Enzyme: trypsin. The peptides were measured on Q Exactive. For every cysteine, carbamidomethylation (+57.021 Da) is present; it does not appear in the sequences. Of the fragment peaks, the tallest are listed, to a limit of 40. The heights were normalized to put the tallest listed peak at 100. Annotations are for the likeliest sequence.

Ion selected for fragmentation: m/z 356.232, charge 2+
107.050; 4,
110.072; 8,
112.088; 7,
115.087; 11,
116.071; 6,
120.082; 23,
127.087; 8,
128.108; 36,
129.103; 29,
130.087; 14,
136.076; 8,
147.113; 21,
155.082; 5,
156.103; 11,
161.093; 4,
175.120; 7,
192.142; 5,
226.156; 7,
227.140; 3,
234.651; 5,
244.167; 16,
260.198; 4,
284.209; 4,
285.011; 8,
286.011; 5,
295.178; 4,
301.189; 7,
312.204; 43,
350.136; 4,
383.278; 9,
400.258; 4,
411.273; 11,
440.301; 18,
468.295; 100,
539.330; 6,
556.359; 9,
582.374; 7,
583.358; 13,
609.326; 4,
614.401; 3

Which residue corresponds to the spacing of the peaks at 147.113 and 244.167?
A gap of 97.054 fits proline (P), residue mass 97.053.

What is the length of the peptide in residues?
A total of 7 residues.

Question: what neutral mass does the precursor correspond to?
710.449 Da, i.e. (m/z − 1.00728) × 2.

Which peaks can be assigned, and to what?
y1+ +K = 147.113, y2+ +P = 244.167, y6+ = 614.401, b2+ +PK = 226.156, b5+ +GGK = 468.295, b5++ = 234.651, y1-H2O+ = 129.103, y1-NH3+ = 130.087, y2-NH3+ = 227.140, y4-H2O+ = 411.273, a5+ = 440.301

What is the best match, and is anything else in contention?
PKGGKPK [85%]

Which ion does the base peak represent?
m/z 468.295 is identified as b5+, representing the first 5 residues (PKGGK), charge 1+.

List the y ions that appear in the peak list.
y1, y2 and y6.